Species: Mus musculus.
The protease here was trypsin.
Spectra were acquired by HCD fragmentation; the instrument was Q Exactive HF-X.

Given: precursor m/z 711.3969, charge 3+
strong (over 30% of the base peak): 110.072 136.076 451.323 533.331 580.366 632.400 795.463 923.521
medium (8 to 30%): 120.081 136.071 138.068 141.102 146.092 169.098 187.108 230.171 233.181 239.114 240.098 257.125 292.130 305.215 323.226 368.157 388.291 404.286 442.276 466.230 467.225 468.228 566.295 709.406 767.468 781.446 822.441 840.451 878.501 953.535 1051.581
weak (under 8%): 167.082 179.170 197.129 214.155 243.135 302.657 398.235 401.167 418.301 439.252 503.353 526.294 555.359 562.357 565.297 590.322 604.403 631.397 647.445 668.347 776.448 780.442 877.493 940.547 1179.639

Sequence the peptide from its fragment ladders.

With m/z 711.3969 and charge 3+, the precursor has a neutral mass of 2131.169 Da.

y ions read from the C-terminal end; the starting point is water plus a proton (19.018):
y1 451.323: +432.305 = K(+304.21)
y2 580.366: +129.043 = E
y4 840.451: +260.085 = a gap that fits E + M (order open)
y5 953.535: +113.084 = L/I
Between the last y ion and the whole peptide (MH+): 1178.64 = a gap, left open

Here is the b series, read from the N-terminus and starting from a proton (1.007):
b1 404.286: +403.279 = V with the terminal +304.21
b2 533.331: +129.045 = E
b3 632.400: +99.069 = V
b4 795.463: +163.063 = Y
b5 923.521: +128.058 = Q
b6 1051.581: +128.060 = Q
b7 1179.639: +128.058 = Q

Result: [TMTpro]-VEVYQQQL[260.085]EK[TMTpro], incomplete where a mass is shown. L = Leu or Ile.

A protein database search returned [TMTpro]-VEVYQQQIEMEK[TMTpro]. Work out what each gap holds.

260.085 = EM (calculated 260.083)
Its calculated mass is 2131.148 Da, and the precursor gives 2131.169.

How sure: near certain
Marked peaks: 136.08 is Imm-Y | 243.14 is internal IE | 257.13 is internal QQ | 292.13 is internal YQ | 305.22 is intact tag | 404.29 is b1 | 451.32 is y1 | 533.33 is b2 | 562.36 is y2-18 | 580.37 is y2 | 604.40 is a3 | 632.40 is b3 | 767.47 is a4 | 795.46 is b4 | 822.44 is y4-18 | 840.45 is y4 | 923.52 is b5 | 953.54 is y5 | 1051.58 is b6 | 1179.64 is b7